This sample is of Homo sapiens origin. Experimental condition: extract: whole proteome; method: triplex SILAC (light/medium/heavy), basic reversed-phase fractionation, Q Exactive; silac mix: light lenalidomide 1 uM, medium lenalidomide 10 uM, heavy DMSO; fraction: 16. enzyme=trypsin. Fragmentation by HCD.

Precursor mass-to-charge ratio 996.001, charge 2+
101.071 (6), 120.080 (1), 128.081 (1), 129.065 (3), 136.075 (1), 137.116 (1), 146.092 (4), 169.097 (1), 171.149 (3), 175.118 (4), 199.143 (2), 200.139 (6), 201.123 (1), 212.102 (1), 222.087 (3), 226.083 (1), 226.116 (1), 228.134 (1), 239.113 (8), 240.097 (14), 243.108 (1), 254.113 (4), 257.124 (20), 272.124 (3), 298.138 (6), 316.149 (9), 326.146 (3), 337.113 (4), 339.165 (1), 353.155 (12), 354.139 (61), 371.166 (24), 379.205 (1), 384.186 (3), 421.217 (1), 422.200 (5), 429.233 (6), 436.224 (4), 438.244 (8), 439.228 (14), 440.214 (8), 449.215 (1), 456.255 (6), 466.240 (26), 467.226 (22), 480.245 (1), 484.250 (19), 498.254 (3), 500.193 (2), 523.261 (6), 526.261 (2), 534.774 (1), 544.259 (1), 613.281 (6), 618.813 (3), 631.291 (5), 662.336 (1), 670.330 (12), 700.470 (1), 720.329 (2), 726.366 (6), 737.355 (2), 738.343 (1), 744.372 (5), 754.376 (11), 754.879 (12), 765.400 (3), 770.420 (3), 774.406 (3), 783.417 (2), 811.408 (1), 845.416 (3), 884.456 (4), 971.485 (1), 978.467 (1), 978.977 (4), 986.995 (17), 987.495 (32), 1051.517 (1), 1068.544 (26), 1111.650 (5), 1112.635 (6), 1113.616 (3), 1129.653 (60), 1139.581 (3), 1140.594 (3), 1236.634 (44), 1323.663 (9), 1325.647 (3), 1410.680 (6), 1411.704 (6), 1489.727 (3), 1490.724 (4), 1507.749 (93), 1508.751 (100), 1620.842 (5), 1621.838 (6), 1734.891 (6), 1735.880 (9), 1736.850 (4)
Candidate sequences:
1. QQNLPSSPAPSTIFSGGFR (firm, 99%)
Calculated mass: 1989.9908 Da | Matched intensity: 76% | Protein match: Synaptotagmin-like protein 3 (SYTL3, Q4VX76) | Taxon: Homo sapiens | Measured neutral mass: 1989.987 Da
What each peak is: 175.12 (y1); 379.21 (y3); 436.22 (y4); 523.26 (y5); 670.33 (y6); 783.42 (y7); 884.46 (y8); 971.49 (y9); 1068.54 (y10); 534.77 (y10^2+); 1139.58 (y11); 1236.63 (y12); 618.81 (y12^2+); 1323.66 (y13); 662.34 (y13^2+); 1410.68 (y14); 1507.75 (y15); 754.38 (y15^2+); 1620.84 (y16); 1734.89 (y17); 257.12 (b2); 371.17 (b3); 484.25 (b4); 765.40 (y7-H2O); 1051.52 (y10-NH3); 526.26 (y10-NH3^2+); 1489.73 (y15-H2O); 1490.72 (y15-NH3); 239.11 (b2-H2O); 240.10 (b2-NH3); 353.16 (b3-H2O); 354.14 (b3-NH3); 466.24 (b4-H2O); 467.23 (b4-NH3); 737.36 (b7-H2O); 738.34 (b7-NH3); 101.07 (a1); 456.26 (a4); 987.00 (prec-H2O^2+); 987.50 (prec-NH3^2+); 169.10 (internal PA); 200.14 (internal NL-CO); 228.13 (internal NL); 243.11 (internal QN); 254.11 (internal PSS-H2O); 272.12 (internal PSS); 440.21 (internal PSSPA); 120.08 (immonium F); 754.88 (y15^2+ M+1); 1140.59 (y11 M+1); 1508.75 (y15 M+1); 1621.84 (y16 M+1); 1735.88 (y17 M+1)